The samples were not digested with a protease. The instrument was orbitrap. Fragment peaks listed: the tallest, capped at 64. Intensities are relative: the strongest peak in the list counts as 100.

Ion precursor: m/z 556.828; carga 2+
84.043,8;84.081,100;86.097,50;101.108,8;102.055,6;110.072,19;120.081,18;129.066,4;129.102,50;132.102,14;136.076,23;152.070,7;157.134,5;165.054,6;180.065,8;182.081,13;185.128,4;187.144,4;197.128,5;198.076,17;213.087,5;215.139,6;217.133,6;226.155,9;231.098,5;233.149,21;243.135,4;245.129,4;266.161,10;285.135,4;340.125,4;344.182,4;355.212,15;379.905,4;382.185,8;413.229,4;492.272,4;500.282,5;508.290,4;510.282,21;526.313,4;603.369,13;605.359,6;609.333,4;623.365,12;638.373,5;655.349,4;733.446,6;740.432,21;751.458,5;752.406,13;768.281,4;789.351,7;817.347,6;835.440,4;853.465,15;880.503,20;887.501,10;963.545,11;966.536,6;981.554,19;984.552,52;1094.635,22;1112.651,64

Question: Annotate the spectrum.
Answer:
84.081: Imm-K-NH3
1112.651: precursor
984.552: y_8
86.097: Imm-L/I
233.149: y_2
510.282: b_4
740.432: y_6
880.503: b_7
981.554: b_8
110.072: Imm-H
120.081: Imm-F
355.212: b_3-H2O
132.102: y_1
752.406: internal PFHKIE
603.369: y_5
623.365: internal PFHKI
963.545: b_8-H2O
266.161: internal HK
887.501: y_7
226.155: b_2
84.043: Imm-E-H2O
382.185: internal PFH
101.108: a_1
733.446: b_6-H2O
966.536: y_8-H2O
215.139: y_2-H2O
102.055: Imm-E
217.133: internal PF-CO
213.087: internal ET-H2O
638.373: b_5
751.458: b_6
231.098: internal ET
285.135: internal FH
492.272: b_4-H2O
344.182: y_3-H2O
245.129: internal PF
508.290: internal HKIE
526.313: internal FHKI
243.135: internal IE
413.229: internal FHK

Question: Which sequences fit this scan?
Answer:
  KPFHKIETL, probability 99%

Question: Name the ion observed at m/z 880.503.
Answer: At m/z 880.503: b_7, corresponding to the first 7 residues (KPFHKIE), charge 1+.

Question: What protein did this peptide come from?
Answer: E3 SUMO-protein ligase ZNF451 (ZNF451, Q9Y4E5), residues 643 to 651.

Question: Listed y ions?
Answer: y1, y2, y5, y6, y7 and y8.